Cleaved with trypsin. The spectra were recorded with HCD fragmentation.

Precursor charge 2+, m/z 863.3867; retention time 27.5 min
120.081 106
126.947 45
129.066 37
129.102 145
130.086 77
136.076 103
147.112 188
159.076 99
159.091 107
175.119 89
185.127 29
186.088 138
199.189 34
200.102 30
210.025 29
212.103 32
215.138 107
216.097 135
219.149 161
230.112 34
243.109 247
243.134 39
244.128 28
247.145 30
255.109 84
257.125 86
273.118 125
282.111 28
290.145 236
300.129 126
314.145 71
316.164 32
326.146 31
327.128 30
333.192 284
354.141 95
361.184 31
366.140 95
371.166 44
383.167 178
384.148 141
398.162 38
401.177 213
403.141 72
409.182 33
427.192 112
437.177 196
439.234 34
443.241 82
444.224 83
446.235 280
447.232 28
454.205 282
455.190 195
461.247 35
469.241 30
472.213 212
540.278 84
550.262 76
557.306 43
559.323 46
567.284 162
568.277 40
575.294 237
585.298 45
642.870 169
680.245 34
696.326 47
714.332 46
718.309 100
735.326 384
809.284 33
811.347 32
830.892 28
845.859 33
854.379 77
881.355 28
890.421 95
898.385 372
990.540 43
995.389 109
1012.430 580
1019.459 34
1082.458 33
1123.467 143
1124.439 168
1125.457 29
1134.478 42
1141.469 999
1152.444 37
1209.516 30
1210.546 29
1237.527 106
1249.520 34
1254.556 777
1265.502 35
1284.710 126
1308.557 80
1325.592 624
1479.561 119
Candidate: TGGGQALENYC[Carbamidomethyl]NQWK
Estimated probability: 99%
Theoretical neutral mass: 1724.7577 Da | Bond coverage: 13 of 14 | Neutral mass: 1724.759 Da
Fragment annotation:
147.112 → y(1)
333.192 → y(2)
461.247 → y(3)
575.294 → y(4)
735.326 → y(5)
898.385 → y(6)
1012.430 → y(7)
1141.469 → y(8)
1254.556 → y(9)
1325.592 → y(10)
159.076 → b(2)
216.097 → b(3)
273.118 → b(4)
401.177 → b(5)
472.213 → b(6)
585.298 → b(7)
714.332 → b(8)
129.102 → y(1)-H2O
130.086 → y(1)-NH3
316.164 → y(2)-NH3
443.241 → y(3)-H2O
444.224 → y(3)-NH3
881.355 → y(6)-NH3
1123.467 → y(8)-H2O
1124.439 → y(8)-NH3
1237.527 → y(9)-NH3
1308.557 → y(10)-NH3
255.109 → b(4)-H2O
383.167 → b(5)-H2O
384.148 → b(5)-NH3
454.205 → b(6)-H2O
455.190 → b(6)-NH3
567.284 → b(7)-H2O
568.277 → b(7)-NH3
696.326 → b(8)-H2O
557.306 → a(7)
854.379 → precursor-H2O^2
185.127 → internal-AL
186.088 → internal-GQ
200.102 → internal-QA
215.138 → internal-LE-CO
243.109 → internal-NQ
243.134 → internal-LE
257.125 → internal-GQA
300.129 → internal-GGGQ
314.145 → internal-GGQA
403.141 → internal-C[Carbamidomethyl]NQ
136.076 → imm Y
159.091 → imm W